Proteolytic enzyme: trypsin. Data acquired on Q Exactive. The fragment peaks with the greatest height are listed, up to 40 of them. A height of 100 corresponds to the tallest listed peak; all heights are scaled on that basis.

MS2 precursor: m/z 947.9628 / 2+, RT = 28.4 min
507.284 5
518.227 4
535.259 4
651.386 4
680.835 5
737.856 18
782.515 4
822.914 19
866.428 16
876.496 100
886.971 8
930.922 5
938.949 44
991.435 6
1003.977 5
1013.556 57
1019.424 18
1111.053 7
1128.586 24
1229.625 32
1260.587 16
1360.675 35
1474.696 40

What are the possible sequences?
#1 YSGLNMTDHPQYITVR (prob. 0.99)

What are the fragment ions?
y8^2+	507.284
b5-17	518.227
b5	535.259
y5	651.386
y11^2+	680.835
y12^2+	737.856
y14^2+	822.914
y15^2+	866.428
y7	876.496
parent-18^2+	938.949
a9	991.435
y8	1013.556
b9	1019.424
y9	1128.586
y10	1229.625
y11	1360.675
y12	1474.696

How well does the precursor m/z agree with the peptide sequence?
Calculated m/z 947.9594 implies an error of +3.5 ppm.